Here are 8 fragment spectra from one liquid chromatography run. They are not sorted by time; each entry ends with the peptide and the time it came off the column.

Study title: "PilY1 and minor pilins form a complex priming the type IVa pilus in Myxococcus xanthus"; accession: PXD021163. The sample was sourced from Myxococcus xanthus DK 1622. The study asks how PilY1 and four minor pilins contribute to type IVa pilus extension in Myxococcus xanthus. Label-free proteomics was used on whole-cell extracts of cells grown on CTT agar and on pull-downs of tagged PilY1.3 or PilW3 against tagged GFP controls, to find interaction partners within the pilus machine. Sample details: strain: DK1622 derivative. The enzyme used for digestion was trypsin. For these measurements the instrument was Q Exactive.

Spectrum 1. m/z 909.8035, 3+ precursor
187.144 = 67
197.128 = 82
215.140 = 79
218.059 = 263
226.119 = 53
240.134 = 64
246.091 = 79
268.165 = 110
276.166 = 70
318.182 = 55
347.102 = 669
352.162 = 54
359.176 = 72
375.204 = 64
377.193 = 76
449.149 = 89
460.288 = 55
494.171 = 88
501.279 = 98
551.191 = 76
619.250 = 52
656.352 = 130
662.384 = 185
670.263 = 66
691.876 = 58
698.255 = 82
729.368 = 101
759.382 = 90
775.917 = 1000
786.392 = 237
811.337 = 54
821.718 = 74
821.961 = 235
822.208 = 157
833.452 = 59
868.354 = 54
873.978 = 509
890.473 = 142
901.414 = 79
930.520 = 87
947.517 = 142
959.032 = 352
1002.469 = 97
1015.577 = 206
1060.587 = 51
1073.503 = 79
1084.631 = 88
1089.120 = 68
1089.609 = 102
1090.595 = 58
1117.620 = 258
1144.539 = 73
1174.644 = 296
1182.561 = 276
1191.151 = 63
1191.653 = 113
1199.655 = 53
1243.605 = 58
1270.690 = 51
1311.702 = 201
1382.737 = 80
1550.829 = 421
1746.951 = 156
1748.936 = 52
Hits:
* C[Carbamidomethyl]GEFGFLGLPVPAAHGGLGLDTLTTAR | 98%
Fragment assignments: 187.144 TL-CO internal | 197.128 PV internal | 215.140 TL internal | 218.059 b2+ | 240.134 PAA internal | 268.165 GLP internal | 318.182 GFL internal | 347.102 b3+ | 375.204 GFLG internal | 377.193 PAAH internal | 494.171 b4+ | 551.191 b5+ | 656.352 y13++ | 662.384 y6+ | 670.263 a6+ | 691.876 y14++ | 698.255 b6+ | 775.917 y16++ | 811.337 b7+ | 873.978 y18++ | 930.520 y19++ | 947.517 y9+ | 959.032 y20++ | 1015.577 y21++ | 1117.620 y11+ | 1174.644 y12+ | 1191.151 y24++ | 1191.653 y24++ isotope | 1311.702 y13+ | 1382.737 y14+ | 1550.829 y16+ | 1746.951 y18+
Elution time: 106.4 minutes

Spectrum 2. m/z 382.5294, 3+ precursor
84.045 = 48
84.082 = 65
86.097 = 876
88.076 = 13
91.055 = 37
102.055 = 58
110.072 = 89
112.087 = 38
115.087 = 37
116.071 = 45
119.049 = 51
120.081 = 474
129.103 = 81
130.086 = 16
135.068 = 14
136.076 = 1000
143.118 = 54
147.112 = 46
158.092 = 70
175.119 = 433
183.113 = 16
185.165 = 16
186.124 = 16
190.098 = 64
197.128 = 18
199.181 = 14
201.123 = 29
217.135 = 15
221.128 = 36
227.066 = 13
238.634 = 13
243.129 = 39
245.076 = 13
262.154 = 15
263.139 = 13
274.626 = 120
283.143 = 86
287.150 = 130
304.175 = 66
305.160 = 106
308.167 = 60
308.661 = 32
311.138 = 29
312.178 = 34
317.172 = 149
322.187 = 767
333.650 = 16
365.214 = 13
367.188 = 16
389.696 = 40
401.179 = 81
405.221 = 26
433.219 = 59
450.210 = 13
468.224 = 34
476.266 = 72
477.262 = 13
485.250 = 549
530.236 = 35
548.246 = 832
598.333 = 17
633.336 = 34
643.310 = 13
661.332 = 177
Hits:
* FREDLYFR | 99%
Fragment assignments: 84.045 immonium E-H2O | 86.097 immonium L/I | 102.055 immonium E | 112.087 immonium R-NH3 | 120.081 immonium F | 136.076 immonium Y | 158.092 y1-NH3+ | 175.119 y1+ | 227.066 ED-H2O internal | 243.129 y3++ | 245.076 ED internal | 274.626 b4++ | 283.143 YF-CO internal | 287.150 b2-NH3+ | 304.175 b2+ | 305.160 y2-NH3+ | 311.138 YF internal | 322.187 y2+ | 401.179 RED internal | 405.221 a3+ | 433.219 b3+ | 468.224 y3-NH3+ | 485.250 y3+ | 530.236 b4-H2O+ | 548.246 b4+ | 598.333 y4+ | 633.336 a5+ | 661.332 b5+
Elution time: 45.2 minutes

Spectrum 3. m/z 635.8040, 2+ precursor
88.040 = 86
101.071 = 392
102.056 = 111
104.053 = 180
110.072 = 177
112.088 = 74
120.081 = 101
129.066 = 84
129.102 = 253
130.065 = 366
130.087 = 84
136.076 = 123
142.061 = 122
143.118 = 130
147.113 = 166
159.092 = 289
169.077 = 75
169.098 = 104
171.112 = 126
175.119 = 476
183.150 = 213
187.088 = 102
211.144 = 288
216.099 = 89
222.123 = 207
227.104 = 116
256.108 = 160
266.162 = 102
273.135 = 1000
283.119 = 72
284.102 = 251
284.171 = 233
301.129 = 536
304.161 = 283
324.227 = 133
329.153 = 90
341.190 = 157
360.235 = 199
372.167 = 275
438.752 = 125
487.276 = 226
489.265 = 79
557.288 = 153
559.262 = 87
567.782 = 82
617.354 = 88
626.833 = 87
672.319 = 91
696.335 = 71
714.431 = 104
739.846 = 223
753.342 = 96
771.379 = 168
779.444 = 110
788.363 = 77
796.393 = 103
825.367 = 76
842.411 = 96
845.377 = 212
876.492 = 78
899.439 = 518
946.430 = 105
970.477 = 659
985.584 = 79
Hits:
* NWAGAVDC[Carbamidomethyl]LHK | 99%
Fragment assignments: 88.040 immonium D | 101.071 AG-CO internal | 110.072 immonium H | 129.066 AG internal | 129.102 y1-H2O+ | 130.087 y1-NH3+ | 143.118 AV-CO internal | 147.113 y1+ | 159.092 immonium W | 171.112 AV internal | 266.162 y2-H2O+ | 273.135 a2+ | 283.119 b2-H2O+ | 284.102 b2-NH3+ | 284.171 y2+ | 301.129 b2+ | 372.167 b3+ | 557.288 y4+ | 672.319 y5+ | 771.379 y6+ | 842.411 y7+ | 899.439 y8+ | 970.477 y9+
Elution time: 38.1 minutes

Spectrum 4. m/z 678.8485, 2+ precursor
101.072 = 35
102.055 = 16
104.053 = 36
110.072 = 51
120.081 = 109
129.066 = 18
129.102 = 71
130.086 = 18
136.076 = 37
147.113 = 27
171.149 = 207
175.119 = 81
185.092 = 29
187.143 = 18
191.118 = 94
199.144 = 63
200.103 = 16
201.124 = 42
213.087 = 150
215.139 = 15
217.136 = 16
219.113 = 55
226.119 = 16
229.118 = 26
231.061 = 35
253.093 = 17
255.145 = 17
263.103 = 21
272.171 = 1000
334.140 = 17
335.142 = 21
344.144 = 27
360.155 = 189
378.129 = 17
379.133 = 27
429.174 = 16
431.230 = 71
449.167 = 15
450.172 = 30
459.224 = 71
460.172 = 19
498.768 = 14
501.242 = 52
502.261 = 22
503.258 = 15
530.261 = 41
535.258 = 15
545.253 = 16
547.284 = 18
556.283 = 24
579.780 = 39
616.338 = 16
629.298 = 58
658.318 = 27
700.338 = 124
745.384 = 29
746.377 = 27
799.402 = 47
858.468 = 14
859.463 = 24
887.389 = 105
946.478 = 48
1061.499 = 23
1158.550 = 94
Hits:
* VVPDFVAQGGDPR | 99%
Fragment assignments: 101.072 immonium Q | 120.081 immonium F | 171.149 a2+ | 175.119 y1+ | 185.092 PD-CO internal | 199.144 b2+ | 200.103 AQ internal | 213.087 PD internal | 255.145 y2-NH3+ | 263.103 DF internal | 272.171 y2+ | 360.155 PDF internal | 459.224 VPDF internal | 501.242 y5+ | 530.261 PDFVA internal | 579.780 y11++ | 629.298 y6+ | 658.318 PDFVAQ internal | 700.338 y7+ | 799.402 y8+ | 946.478 y9+ | 1061.499 y10+ | 1158.550 y11+
Elution time: 46.1 minutes

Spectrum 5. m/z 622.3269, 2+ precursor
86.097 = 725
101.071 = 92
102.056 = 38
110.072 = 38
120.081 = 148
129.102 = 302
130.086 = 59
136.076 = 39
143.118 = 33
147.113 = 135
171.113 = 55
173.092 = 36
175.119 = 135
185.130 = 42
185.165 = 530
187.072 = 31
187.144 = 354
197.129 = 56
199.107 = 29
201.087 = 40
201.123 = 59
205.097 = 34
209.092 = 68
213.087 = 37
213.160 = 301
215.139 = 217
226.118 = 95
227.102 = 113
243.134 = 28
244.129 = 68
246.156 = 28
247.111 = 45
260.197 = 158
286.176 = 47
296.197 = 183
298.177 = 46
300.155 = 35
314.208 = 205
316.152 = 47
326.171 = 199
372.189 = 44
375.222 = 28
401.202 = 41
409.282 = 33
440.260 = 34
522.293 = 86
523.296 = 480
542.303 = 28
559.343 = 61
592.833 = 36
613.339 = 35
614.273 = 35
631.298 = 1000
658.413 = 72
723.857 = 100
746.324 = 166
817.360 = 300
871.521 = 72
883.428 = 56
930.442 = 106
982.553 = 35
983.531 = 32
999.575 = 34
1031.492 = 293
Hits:
* LVTLADPC[Carbamidomethyl]QAR | 99%
Fragment assignments: 86.097 immonium L/I | 101.071 immonium Q | 175.119 y1+ | 185.130 LA internal | 185.165 a2+ | 187.072 AD internal | 187.144 TL-CO internal | 197.129 TL-H2O internal | 201.123 VT internal | 213.087 DP internal | 213.160 b2+ | 215.139 TL internal | 246.156 y2+ | 286.176 TLA internal | 296.197 b3-H2O+ | 300.155 LAD internal | 314.208 b3+ | 316.152 y5++ | 401.202 TLAD internal | 409.282 b4-H2O+ | 614.273 y5-NH3+ | 631.298 y5+ | 746.324 y6+ | 817.360 y7+ | 930.442 y8+ | 1031.492 y9+
Probably co-isolated: DKQNVVALDIK (2+, m/z 621.86): 147.113 y1+ | 244.129 b2+ | 260.197 y2+ | 372.189 b3+ | 375.222 y3+ | 559.343 y5+ | 658.413 y6+ | 871.521 y8+
Elution time: 40.2 minutes

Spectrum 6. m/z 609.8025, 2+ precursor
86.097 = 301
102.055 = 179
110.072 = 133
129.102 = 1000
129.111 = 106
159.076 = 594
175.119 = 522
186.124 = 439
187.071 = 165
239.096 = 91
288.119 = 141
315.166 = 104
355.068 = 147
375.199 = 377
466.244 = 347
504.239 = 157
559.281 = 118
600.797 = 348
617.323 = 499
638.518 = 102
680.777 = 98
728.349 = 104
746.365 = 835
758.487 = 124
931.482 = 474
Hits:
* TGEGKELEAER | 99%
Fragment assignments: 86.097 immonium L/I | 102.055 immonium E | 159.076 b2+ | 175.119 y1+ | 186.124 GK internal | 187.071 GE internal | 288.119 b3+ | 315.166 EGK internal | 375.199 y3+ | 466.244 y8++ | 504.239 y4+ | 559.281 y10++ | 600.797 precursor-H2O++ | 617.323 y5+ | 728.349 y6-H2O+ | 746.365 y6+ | 931.482 y8+
Elution time: 10.1 minutes

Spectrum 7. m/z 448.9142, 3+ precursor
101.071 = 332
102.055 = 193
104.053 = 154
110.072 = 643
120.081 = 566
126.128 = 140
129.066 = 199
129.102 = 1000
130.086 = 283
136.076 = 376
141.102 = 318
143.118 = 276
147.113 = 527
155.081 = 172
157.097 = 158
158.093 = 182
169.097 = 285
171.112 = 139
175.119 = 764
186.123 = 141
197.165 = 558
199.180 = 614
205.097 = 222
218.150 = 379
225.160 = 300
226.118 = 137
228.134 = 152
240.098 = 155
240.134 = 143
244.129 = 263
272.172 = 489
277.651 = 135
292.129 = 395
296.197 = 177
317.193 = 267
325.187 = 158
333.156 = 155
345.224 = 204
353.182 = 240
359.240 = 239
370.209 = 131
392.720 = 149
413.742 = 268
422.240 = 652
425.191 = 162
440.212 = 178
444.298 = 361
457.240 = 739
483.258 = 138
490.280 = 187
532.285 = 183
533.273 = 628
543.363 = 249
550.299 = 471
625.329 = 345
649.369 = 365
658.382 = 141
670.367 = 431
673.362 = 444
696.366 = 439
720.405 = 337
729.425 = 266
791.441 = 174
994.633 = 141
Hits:
* DKNVPAAVQGFAK | 99%
Fragment assignments: 101.071 immonium Q | 120.081 immonium F | 129.102 y1-H2O+ | 130.086 y1-NH3+ | 147.113 y1+ | 218.150 y2+ | 226.118 b2-H2O+ | 240.134 PAA internal | 244.129 b2+ | 277.651 b5++ | 325.187 y6++ | 333.156 QGF internal | 370.209 AAVQ internal | 422.240 y4+ | 440.212 b4-NH3+ | 457.240 b4+ | 533.273 y5-NH3+ | 550.299 y5+ | 625.329 b6+ | 649.369 y6+ | 696.366 b7+ | 720.405 y7+ | 791.441 y8+
Elution time: 37.6 minutes

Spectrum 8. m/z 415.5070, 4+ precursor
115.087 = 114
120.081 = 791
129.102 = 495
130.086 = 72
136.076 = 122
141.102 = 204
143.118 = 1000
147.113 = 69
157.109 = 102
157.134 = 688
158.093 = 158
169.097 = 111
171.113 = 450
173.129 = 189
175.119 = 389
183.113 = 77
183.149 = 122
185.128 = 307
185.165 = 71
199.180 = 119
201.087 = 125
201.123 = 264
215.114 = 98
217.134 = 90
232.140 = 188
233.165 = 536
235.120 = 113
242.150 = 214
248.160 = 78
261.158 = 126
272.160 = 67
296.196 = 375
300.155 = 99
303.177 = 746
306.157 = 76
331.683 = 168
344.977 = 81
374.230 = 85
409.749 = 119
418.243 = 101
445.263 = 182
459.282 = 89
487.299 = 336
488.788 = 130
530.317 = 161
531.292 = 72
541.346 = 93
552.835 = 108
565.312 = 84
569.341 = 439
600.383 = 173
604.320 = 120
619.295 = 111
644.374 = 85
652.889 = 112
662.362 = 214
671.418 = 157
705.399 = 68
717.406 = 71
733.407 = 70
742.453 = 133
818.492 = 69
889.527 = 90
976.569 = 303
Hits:
* AVALSIKPHAAIALAGR | 99%
Fragment assignments: 143.118 a2+ | 157.109 y1-H2O+ | 158.093 y1-NH3+ | 171.113 b2+ | 175.119 y1+ | 215.114 y2-NH3+ | 232.140 y2+ | 242.150 b3+ | 272.160 ALS internal | 303.177 y3+ | 306.157 PHA internal | 459.282 b9++ | 487.299 y5+ | 488.788 y10++ | 530.317 b11++ | 552.835 y11++ | 600.383 y6+ | 644.374 y13-NH3++ | 652.889 y13++ | 671.418 y7+ | 742.453 y8+ | 976.569 y10+
Elution time: 51.7 minutes